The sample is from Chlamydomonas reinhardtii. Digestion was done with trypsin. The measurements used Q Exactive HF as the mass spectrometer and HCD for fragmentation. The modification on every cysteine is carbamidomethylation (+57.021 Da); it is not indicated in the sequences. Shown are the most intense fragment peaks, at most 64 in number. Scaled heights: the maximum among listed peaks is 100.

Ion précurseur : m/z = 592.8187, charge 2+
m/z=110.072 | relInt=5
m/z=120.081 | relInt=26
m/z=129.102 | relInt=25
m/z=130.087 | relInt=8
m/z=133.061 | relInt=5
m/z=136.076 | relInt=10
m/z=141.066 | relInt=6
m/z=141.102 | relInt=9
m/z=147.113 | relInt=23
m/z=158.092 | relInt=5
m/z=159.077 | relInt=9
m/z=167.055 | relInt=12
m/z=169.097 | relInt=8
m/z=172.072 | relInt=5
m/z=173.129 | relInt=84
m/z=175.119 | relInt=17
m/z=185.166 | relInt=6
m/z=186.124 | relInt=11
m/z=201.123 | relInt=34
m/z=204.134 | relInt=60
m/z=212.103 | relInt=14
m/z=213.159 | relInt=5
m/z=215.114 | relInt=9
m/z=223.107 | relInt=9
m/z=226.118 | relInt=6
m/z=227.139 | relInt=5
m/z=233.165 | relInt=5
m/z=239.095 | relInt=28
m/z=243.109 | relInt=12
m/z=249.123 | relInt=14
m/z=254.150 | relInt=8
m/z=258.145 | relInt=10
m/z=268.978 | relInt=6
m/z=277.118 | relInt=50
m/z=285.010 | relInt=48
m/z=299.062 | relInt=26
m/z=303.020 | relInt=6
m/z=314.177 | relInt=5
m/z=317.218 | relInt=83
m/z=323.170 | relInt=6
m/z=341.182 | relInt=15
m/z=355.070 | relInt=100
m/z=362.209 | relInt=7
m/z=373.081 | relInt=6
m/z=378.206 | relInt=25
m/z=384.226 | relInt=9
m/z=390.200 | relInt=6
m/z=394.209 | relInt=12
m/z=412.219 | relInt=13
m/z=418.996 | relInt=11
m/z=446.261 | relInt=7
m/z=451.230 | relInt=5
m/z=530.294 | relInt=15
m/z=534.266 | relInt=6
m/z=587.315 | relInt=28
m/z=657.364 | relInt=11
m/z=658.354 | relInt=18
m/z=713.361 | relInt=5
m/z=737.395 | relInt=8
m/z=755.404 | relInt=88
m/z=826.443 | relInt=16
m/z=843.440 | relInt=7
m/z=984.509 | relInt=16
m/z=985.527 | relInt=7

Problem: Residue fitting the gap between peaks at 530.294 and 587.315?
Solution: gap=57.021; residue=glycine (G); residue mass=57.021

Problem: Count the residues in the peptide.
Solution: 14 residues in total.

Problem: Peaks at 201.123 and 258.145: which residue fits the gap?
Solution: The interval measures 57.022 and matches glycine (G), residue mass 57.021.

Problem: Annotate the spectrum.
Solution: 147.113 -> y1+ +K | 204.134 -> y2+ +G | 530.294 -> y6+ | 587.315 -> y7+ +G | 658.354 -> y8+ +A | 755.404 -> y9+ +P | 378.206 -> y9++ | 826.443 -> y10+ +A | 984.509 -> y12+ +GT | 201.123 -> b2+ +SL | 258.145 -> b3+ +G | 129.102 -> y1-H2O+ | 130.087 -> y1-NH3+ | 186.124 -> y2-H2O+ | 737.395 -> y9-H2O+ | 341.182 -> b4-H2O+ | 412.219 -> b5-H2O+ | 173.129 -> a2+ | 141.066 -> internal GT-H2O | 141.102 -> internal AP-CO | 159.077 -> internal GT | 169.097 -> internal AP | 226.118 -> internal PAG | 323.170 -> internal PAGP | 394.209 -> internal PAGPA | 451.230 -> internal PAGPAG

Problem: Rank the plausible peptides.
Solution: SLGTAPAGPAGTGK
P(correct): 99%